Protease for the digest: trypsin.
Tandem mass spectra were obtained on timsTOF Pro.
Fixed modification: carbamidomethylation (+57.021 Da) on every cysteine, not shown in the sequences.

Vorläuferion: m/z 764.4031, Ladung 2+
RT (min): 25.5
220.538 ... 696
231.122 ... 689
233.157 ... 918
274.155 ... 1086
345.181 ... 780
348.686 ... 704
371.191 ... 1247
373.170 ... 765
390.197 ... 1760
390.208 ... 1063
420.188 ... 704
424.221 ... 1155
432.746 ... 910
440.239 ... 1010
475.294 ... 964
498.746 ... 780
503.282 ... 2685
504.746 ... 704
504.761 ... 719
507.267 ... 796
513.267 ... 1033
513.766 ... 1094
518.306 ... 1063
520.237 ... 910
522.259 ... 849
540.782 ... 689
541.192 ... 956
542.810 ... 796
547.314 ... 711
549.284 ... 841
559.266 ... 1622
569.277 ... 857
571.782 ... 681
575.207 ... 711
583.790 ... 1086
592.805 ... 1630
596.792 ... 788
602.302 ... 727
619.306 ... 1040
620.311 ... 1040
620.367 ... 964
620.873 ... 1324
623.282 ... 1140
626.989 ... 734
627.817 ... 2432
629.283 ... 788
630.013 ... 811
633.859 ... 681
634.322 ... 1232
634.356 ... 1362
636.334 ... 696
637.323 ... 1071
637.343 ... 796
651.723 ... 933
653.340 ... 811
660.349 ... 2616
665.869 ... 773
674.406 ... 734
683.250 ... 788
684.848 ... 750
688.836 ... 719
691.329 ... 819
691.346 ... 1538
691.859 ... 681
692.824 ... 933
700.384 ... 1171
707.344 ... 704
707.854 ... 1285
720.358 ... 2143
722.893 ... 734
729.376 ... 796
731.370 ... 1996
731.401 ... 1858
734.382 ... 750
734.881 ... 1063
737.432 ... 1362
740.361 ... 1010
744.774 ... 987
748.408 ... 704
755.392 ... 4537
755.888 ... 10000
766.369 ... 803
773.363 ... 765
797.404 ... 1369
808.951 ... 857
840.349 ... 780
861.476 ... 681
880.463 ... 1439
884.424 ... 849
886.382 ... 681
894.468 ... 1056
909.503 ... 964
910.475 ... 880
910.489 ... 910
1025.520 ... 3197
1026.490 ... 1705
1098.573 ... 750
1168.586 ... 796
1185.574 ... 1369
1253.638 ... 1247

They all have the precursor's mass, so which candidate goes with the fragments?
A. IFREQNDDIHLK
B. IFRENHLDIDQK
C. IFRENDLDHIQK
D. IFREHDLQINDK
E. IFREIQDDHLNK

Answer: B
Matches (b and y ions) = 3 for A, 12 for B, 5 for C, 3 for D and 3 for E.

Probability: 99%
Ions assigned:
| m/z | ion |
|---|---|
| 373.170 | y3-17 |
| 390.197 | y3 |
| 503.282 | y4 |
| 504.746 | b8-17^2 |
| 513.267 | b8^2 |
| 513.766 | b8^2 13C |
| 634.322 | y10^2 |
| 660.349 | b5 |
| 691.346 | b11^2 |
| 707.854 | y11^2 |
| 731.401 | y6 |
| 755.392 | parent-18^2 |
| 755.888 | parent-17^2 |
| 797.404 | b6 |
| 910.489 | b7 |
| 1025.520 | b8 |
| 1253.638 | b10 |